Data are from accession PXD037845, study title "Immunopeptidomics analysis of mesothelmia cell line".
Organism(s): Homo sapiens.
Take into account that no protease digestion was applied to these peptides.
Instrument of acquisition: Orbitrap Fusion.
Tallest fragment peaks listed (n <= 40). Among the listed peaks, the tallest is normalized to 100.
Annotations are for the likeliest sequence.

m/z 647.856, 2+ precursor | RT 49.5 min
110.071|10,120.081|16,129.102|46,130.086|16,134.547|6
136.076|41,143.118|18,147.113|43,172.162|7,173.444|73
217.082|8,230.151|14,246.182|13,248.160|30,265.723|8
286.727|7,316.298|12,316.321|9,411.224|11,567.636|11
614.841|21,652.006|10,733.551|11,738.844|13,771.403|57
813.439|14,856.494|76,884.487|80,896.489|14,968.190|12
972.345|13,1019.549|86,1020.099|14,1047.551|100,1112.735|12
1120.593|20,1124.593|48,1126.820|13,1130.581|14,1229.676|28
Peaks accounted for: {"129.102": "y1-H2O", "130.086": "y1-NH3", "136.076": "immonium Y", "143.118": "a2", "147.113": "y1", "217.082": "internal ES", "230.151": "y2-H2O", "248.160": "y2", "411.224": "y3", "771.403": "b7", "856.494": "a8", "884.487": "b8", "896.489": "y7", "1019.549": "a9", "1047.551": "b9", "1124.593": "y9", "1130.581": "b10-H2O"}
Top hit: AVLDRESLYTK
Probability correct: 0.99
Other candidates: n/a
Mods: none; Molecular formula: C57H95N15O19; Calculated monoisotopic mass: 1293.6929 Da; Matched intensity: 66%; Backbone bonds with an ion: 6 of 10; Taxon: Homo sapiens